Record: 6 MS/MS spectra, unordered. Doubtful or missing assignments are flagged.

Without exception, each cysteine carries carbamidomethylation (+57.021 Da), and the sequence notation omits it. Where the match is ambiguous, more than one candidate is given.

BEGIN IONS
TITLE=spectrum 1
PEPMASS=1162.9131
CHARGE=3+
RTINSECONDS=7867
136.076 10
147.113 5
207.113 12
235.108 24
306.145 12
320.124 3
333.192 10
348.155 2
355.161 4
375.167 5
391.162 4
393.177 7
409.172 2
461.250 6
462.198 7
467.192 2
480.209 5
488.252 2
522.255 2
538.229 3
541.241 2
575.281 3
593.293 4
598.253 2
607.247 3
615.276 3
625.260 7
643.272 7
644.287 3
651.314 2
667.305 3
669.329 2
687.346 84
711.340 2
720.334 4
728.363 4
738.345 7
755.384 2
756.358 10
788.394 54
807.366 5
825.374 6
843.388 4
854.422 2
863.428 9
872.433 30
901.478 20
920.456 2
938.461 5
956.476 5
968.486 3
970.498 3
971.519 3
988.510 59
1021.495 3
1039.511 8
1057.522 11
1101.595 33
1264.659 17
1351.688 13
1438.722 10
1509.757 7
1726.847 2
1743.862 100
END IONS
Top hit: AKAGVETTTPSKQSN(deam)NKYAASSYLSLTPEQWK - 35%; AKAGVETTTPSKQ(deam)SNNKYAASSYLSLTPEQWK - 25%; AKAGVETTTPSKQSNN(deam)KYAASSYLSLTPEQWK - 15%; AKAGVETTTPSKQSNNKYAASSYLSLTPEQWK selected as M+1 - 15%
Precursor neutral mass: 3485.717 Da
Matched peaks for the leading candidate: 136.076 (imm(Y)), 147.113 (y(1)), 207.113 (internal YA-CO), 235.108 (internal YA), 306.145 (internal YAA), 333.192 (y(2)), 355.161 (internal PEQ), 393.177 (internal YAAS), 409.172 (internal ASSY), 461.250 (y(3)), 541.241 (internal PEQW), 669.329 (y(5)-H2O), 687.346 (y(5)), 755.384 (y(13)^2), 788.394 (y(6)), 901.478 (y(7)), 970.498 (y(8)-H2O), 988.510 (y(8)), 1101.595 (y(9)), 1264.659 (y(10)), 1351.688 (y(11)), 1438.722 (y(12)), 1509.757 (y(13)), 1726.847 (b(17)-NH3), 1743.862 (prec^2)

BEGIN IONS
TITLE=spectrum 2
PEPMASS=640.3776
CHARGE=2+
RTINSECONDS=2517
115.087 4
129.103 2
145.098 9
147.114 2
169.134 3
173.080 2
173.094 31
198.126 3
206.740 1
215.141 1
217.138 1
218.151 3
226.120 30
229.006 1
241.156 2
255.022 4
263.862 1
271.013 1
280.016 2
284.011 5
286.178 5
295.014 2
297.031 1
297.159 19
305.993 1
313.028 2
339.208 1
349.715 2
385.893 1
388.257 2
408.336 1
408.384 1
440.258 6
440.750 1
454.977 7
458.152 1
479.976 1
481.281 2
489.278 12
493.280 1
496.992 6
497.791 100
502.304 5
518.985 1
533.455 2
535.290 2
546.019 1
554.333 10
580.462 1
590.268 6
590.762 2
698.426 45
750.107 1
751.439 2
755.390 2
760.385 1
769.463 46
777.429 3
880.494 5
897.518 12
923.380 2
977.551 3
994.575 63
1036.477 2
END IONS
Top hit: TALPQAPVNGLAK - 99%
Mods: none | Chemical formula: C57H98N16O17 | Bond coverage: 9 of 12 | Protein's organism: Homo sapiens | Precursor neutral mass: 1278.741 Da
Matched peaks: 129.103 (y(1)-H2O), 145.098 (a(2)), 147.114 (y(1)), 173.094 (b(2)), 198.126 (internal PQ-CO), 218.151 (y(2)), 226.120 (internal PQ), 286.178 (b(3)), 297.159 (internal PQA), 339.208 (internal LPQ), 349.715 (y(7)^2), 388.257 (y(4)), 440.750 (y(9)-NH3^2), 481.281 (internal PVNGL), 489.278 (y(10)-NH3^2), 493.280 (b(5)-H2O), 497.791 (y(10)^2), 502.304 (y(5)), 554.333 (y(11)^2), 698.426 (y(7)), 769.463 (y(8)), 880.494 (y(9)-NH3), 897.518 (y(9)), 977.551 (y(10)-NH3), 994.575 (y(10))

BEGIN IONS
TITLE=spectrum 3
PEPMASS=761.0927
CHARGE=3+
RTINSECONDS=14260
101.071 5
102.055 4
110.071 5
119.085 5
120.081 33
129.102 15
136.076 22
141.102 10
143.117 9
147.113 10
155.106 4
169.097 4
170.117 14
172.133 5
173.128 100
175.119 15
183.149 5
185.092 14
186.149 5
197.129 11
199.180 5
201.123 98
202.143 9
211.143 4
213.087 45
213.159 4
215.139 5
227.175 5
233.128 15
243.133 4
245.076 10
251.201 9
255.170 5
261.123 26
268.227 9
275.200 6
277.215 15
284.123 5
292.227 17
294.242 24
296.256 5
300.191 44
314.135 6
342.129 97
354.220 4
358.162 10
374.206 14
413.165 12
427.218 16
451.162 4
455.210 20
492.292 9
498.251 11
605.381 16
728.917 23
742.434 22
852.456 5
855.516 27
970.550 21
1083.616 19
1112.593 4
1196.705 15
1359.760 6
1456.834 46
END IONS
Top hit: SLVAPDEIPYLLDLHLFLGR - 99%
Mods: none | Chemical formula: C108H169N25O29 | Bond coverage: 12 of 19 | Protein's organism: Homo sapiens | Precursor neutral mass: 2280.256 Da
Matched peaks: 102.055 (imm(E)), 110.071 (imm(H)), 120.081 (imm(F)), 136.076 (imm(Y)), 141.102 (internal AP-CO), 169.097 (internal AP), 173.128 (a(2)), 175.119 (y(1)), 183.149 (internal IP-CO), 185.092 (internal PD-CO), 199.180 (internal LL-CO), 201.123 (b(2)), 211.143 (internal IP), 213.087 (internal PD), 213.159 (internal LV), 215.139 (internal EI-CO), 227.175 (internal LL), 233.128 (internal PY-CO), 243.133 (internal EI), 245.076 (internal DE), 261.123 (internal PY), 284.123 (internal APD), 300.191 (b(3)), 342.129 (internal PDE), 358.162 (internal DEI), 374.206 (internal IPY), 413.165 (internal APDE), 455.210 (internal PDEI), 492.292 (y(4)), 605.381 (y(5)), 728.917 (y(12)^2), 742.434 (y(6)), 855.516 (y(7)), 970.550 (y(8)), 1083.616 (y(9)), 1196.705 (y(10)), 1359.760 (y(11)), 1456.834 (y(12))

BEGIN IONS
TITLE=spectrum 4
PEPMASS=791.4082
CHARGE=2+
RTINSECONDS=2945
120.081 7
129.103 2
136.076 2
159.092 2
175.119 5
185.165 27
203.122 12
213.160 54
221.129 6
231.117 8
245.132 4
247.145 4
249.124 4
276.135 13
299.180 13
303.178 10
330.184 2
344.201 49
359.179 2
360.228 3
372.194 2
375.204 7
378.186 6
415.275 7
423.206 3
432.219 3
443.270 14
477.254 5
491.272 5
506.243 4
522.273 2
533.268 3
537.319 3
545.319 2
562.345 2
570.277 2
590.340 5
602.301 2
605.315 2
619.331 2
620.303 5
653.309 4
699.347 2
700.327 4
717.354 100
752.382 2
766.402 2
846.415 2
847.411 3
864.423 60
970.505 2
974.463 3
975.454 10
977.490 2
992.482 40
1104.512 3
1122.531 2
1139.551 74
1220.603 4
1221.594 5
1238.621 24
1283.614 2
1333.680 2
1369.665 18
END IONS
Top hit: VIMVFQFPSTEQR - 99%
Mods: none | Chemical formula: C72H112N18O20S | Bond coverage: 11 of 12 | Protein's organism: Homo sapiens | Precursor neutral mass: 1580.802 Da
Matched peaks: 120.081 (imm(F)), 175.119 (y(1)), 185.165 (a(2)), 203.122 (internal MV-CO), 213.160 (b(2)), 231.117 (internal MV), 245.132 (internal IM), 247.145 (internal VF), 276.135 (internal FQ), 303.178 (y(2)), 344.201 (b(3)), 359.179 (y(6)^2), 375.204 (internal VFQ), 378.186 (internal MVF), 415.275 (a(4)), 423.206 (internal FQF), 432.219 (y(3)), 443.270 (b(4)), 491.272 (internal IMVF), 506.243 (internal MVFQ), 522.273 (internal VFQF), 533.268 (y(4)), 562.345 (a(5)), 570.277 (y(9)^2), 590.340 (b(5)), 620.303 (y(5)), 699.347 (y(6)-H2O), 700.327 (y(6)-NH3), 717.354 (y(6)), 846.415 (y(7)-H2O), 864.423 (y(7)), 974.463 (y(8)-H2O), 975.454 (y(8)-NH3), 992.482 (y(8)), 1122.531 (y(9)-NH3), 1139.551 (y(9)), 1220.603 (y(10)-H2O), 1221.594 (y(10)-NH3), 1238.621 (y(10)), 1369.665 (y(11))

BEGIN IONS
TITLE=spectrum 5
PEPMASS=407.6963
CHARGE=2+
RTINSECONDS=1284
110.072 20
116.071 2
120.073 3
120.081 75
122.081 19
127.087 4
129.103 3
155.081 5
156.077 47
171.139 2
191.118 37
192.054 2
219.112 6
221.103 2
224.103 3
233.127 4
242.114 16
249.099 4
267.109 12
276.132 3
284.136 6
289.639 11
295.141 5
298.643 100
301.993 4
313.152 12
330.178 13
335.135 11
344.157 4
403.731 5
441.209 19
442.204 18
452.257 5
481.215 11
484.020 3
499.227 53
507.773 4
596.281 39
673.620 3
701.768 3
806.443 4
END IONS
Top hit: FAPGSAQH - 99%
Mods: none | Chemical formula: C36H51N11O11 | Bond coverage: 5 of 7 | Precursor neutral mass: 813.378 Da
Matched peaks: 110.072 (imm(H)), 120.081 (imm(F)), 127.087 (internal PG-CO), 155.081 (internal PG), 156.077 (y(1)), 191.118 (a(2)), 219.112 (b(2)), 224.103 (internal PGS-H2O), 242.114 (internal PGS), 267.109 (y(2)-NH3), 284.136 (y(2)), 289.639 (y(6)-H2O^2), 298.643 (y(6)^2), 313.152 (internal APGS), 344.157 (internal GSAQ), 441.209 (internal PGSAQ), 442.204 (y(4)), 481.215 (y(5)-H2O), 499.227 (y(5)), 596.281 (y(6))

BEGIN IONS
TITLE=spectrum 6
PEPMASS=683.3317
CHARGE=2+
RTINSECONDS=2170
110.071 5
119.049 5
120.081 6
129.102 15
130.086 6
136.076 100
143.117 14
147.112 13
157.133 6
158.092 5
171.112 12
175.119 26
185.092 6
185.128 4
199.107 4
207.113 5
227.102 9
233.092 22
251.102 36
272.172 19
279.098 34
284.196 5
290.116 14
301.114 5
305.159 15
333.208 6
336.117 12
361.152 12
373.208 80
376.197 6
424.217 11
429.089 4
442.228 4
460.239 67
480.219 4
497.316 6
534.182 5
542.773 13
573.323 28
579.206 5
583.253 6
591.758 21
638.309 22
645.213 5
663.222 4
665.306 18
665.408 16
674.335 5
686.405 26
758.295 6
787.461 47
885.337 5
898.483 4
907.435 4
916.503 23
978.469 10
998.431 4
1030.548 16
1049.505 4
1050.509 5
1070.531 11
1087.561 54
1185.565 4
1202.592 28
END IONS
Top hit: YDGNETLLSPEK - 99%
Mods: none | Chemical formula: C59H92N14O23 | Bond coverage: 10 of 11 | Protein's organism: Homo sapiens | Precursor neutral mass: 1364.649 Da
Matched peaks: 129.102 (y(1)-H2O), 130.086 (y(1)-NH3), 136.076 (imm(Y)), 147.112 (y(1)), 185.092 (internal SP), 199.107 (internal PE-CO), 227.102 (internal PE), 251.102 (a(2)), 279.098 (b(2)), 301.114 (internal GNE), 336.117 (b(3)), 373.208 (y(3)), 442.228 (y(4)-H2O), 460.239 (y(4)), 573.323 (y(5)), 579.206 (b(5)), 663.222 (b(6)-NH3), 674.335 (prec-H2O^2), 686.405 (y(6)), 787.461 (y(7)), 898.483 (y(8)-H2O), 916.503 (y(8)), 1030.548 (y(9)), 1070.531 (y(10)-NH3), 1087.561 (y(10)), 1185.565 (y(11)-NH3), 1202.592 (y(11))

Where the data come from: The sample was obtained from Homo sapiens. Ion dissociation was performed by HCD.